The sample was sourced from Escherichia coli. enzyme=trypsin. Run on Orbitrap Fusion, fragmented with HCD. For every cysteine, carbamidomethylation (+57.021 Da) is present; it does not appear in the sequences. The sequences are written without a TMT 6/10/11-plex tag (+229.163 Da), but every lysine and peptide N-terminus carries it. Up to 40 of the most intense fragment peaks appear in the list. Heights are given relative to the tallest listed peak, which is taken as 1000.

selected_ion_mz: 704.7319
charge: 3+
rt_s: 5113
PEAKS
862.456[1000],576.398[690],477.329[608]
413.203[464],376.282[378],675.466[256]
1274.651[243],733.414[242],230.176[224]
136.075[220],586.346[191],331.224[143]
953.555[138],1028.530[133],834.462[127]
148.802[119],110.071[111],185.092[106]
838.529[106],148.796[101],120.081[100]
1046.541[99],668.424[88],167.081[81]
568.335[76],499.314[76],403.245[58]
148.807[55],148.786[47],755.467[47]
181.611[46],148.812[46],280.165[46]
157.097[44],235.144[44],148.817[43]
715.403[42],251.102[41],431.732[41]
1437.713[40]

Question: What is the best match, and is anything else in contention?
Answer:
#1 TPASFEPSIDYVVTK [firm]

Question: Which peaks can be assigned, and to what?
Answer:
862.456,b6
576.398,y3
477.329,y2
376.282,y1
675.466,y4
1274.651,b10
733.414,b5
136.075,Imm-Y
586.346,b4
331.224,b1
953.555,y6
1028.530,b8-18
834.462,y13-17(2+)
185.092,internal-PS
838.529,y5
120.081,Imm-F
1046.541,b8
167.081,internal-PS-18
568.335,b4-18
499.314,b3
157.097,internal-PS-28
715.403,b5-18
1437.713,b11

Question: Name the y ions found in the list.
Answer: y1, y2, y3, y4, y5 and y6.

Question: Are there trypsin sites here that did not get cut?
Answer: Zero missed sites.

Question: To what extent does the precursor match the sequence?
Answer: Calculation gives m/z 704.7258, hence an error of +8.6 ppm.

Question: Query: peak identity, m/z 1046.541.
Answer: The signal at m/z 1046.541 is annotated b8: the first 8 residues (TPASFEPS), charge 1+.